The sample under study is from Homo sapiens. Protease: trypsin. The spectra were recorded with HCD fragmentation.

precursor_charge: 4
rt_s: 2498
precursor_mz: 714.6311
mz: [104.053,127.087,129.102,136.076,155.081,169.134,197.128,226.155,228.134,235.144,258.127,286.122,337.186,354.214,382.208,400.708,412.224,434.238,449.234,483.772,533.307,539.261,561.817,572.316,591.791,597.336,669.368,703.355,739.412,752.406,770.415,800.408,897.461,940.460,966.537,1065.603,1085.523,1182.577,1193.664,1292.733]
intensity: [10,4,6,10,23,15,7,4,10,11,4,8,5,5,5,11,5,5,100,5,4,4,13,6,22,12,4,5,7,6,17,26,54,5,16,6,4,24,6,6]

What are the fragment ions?
* 572.32 = y5
* 703.36 = y6 +M
* 800.41 = y7 +P
* 400.71 = y7^2+
* 897.46 = y8 +P
* 449.23 = y8^2+
* 1085.52 = y10 +GM
* 1182.58 = y11 +P
* 591.79 = y11^2+
* 669.37 = b8
* 770.42 = b9 +T
* 434.24 = b10^2+ +P
* 966.54 = b11 +V
* 483.77 = b11^2+
* 1065.60 = b12 +V
* 533.31 = b12^2+
* 561.82 = b13^2+ +G
* 1193.66 = b14 +A
* 597.34 = b14^2+
* 1292.73 = b15 +V
* 739.41 = b17^2+ +QG
* 752.41 = b9-H2O
* 127.09 = int. GP-CO
* 155.08 = int. GP
* 169.13 = int. PV-CO
* 197.13 = int. PV
* 228.13 = int. VQ
* 286.12 = int. PGM
* 382.21 = int. VQGP
* 104.05 = immonium M

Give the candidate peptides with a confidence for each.
KAVQGGGATPVVGAVQGPVPGMPPMTQAPR
Confidence in the match: high, 99%
Competing matches: none close